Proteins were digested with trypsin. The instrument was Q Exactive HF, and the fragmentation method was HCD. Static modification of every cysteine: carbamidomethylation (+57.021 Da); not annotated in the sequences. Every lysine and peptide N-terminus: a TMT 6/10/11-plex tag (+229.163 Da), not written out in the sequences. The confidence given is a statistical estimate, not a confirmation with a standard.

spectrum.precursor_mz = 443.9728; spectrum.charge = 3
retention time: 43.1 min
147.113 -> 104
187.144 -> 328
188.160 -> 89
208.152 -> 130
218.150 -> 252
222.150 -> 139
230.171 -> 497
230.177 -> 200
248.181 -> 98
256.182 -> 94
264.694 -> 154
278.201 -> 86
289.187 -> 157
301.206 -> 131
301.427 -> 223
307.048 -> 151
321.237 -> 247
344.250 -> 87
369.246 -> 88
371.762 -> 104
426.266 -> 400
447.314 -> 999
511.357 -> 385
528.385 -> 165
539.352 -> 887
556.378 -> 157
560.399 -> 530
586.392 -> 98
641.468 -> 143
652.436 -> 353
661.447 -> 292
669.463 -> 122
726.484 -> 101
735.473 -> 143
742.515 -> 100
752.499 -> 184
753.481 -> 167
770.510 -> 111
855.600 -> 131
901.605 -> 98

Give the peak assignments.
y2 = 447.314, y3 = 560.399, y4 = 661.447, b3 = 556.378, b4 = 669.463, b5 = 770.510, b3-NH3 = 539.352, b4-NH3 = 652.436, b5-H2O = 752.499, b5-NH3 = 753.481, a3 = 528.385, a4 = 641.468, a5 = 742.515, intact tag = 230.171

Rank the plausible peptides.
GLRLTIAK
Match probability: 0.95
Also possible: nothing close

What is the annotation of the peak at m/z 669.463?
m/z 669.463 is assigned as b4, that is, the first 4 residues (GLRL), charge 1+.